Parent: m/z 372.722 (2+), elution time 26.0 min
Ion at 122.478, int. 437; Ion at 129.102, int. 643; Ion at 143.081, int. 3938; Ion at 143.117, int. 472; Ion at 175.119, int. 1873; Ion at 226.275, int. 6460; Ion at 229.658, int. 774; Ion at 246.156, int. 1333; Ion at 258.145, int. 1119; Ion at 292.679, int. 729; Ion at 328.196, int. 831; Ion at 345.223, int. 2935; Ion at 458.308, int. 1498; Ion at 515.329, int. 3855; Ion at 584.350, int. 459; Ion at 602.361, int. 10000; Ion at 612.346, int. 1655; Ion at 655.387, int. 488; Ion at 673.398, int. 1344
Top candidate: AASGLVAR - almost certain, 99%
Elemental formula: C31H57N11O10 | Theoretical neutral mass: 743.4290 Da | Explained intensity: 76% | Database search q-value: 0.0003 | Observed mass: 743.429 Da
Explained peaks: 602.361 y6 | 143.081 b2 | 515.329 y5 | 345.223 y3 | 175.119 y1 | 458.308 y4 | 673.398 y7 | 246.156 y2 | 258.145 SGL internal | 328.196 y3-NH3 | 229.658 y4 2+ | 292.679 y6-H2O 2+ | 655.387 y7-H2O | 584.350 y6-H2O

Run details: Species listed for the study: Synechocystis sp. PCC 6803 and Chlamydomonas reinhardtii. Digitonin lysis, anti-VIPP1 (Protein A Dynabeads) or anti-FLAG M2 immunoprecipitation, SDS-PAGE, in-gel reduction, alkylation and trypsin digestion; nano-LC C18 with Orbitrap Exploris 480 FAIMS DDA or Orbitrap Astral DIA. Experimental condition: extract: co-immunoprecipitation eluate, in-gel trypsin digest. Proteins were proteolysed with trypsin. Fragmentation technique: HCD.